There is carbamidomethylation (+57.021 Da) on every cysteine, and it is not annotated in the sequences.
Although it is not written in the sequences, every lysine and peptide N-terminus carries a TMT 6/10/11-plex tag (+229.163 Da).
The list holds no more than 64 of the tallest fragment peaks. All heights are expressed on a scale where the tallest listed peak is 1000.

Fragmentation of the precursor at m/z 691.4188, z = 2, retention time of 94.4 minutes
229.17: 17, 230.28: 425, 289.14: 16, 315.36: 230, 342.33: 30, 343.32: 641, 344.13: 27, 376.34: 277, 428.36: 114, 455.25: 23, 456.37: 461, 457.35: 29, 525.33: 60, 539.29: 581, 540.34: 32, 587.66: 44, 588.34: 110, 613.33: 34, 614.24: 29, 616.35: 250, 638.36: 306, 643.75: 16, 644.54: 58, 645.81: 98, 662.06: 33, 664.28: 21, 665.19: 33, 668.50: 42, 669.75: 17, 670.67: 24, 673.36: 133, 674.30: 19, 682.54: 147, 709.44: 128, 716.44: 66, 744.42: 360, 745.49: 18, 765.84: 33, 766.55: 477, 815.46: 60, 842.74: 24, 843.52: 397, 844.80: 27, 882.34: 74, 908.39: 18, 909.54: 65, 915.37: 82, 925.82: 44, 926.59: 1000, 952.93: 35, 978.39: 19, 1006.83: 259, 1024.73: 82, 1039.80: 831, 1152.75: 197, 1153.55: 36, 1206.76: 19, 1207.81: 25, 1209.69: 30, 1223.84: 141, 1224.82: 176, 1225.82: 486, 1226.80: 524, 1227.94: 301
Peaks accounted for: a1 at 315.36, b1 at 343.32, y1 at 376.34, a2 at 428.36, b2 at 456.37, b2 13C at 457.35, y2 at 539.29, y2 13C at 540.34, a3 at 588.34, b3 at 616.35, y3 at 638.36, b4 at 673.36, b4 13C at 674.30, precursor-18^2 at 682.54, y4 at 709.44, a5 at 716.44, b5 at 744.42, b5 13C at 745.49, y5 at 766.55, a6 at 815.46, b6 at 843.52, y6-17 at 909.54, y6 at 926.59, b7 at 1006.83, y7 at 1039.80
Proposed peptide: LICGAVYK
P(correct): 99%
Elemental formula: C58[13C]8H110N12[15N]2O15S | Calculated monoisotopic mass: 1380.8205 Da | Precursor mass error: +1.9 ppm | Protein: NAD-dependent epimerase/dehydratase family protein (PAPYR_2414, A0ABQ8USP5) | Protein positions: 5723-5730 | Taxon: Paratrimastix pyriformis | Order taken from the database: none

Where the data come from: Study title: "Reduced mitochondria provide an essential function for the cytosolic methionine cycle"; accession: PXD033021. Species of origin: Paratrimastix pyriformis. The sample: material: cells; tmt channels: differential centrifugation subcellular fractions (LOPIT). The proteins underwent trypsin digestion. Note that the data were acquired on Orbitrap Fusion with CID fragmentation. Fragments were measured at unit resolution, so match them within 0.5 m/z.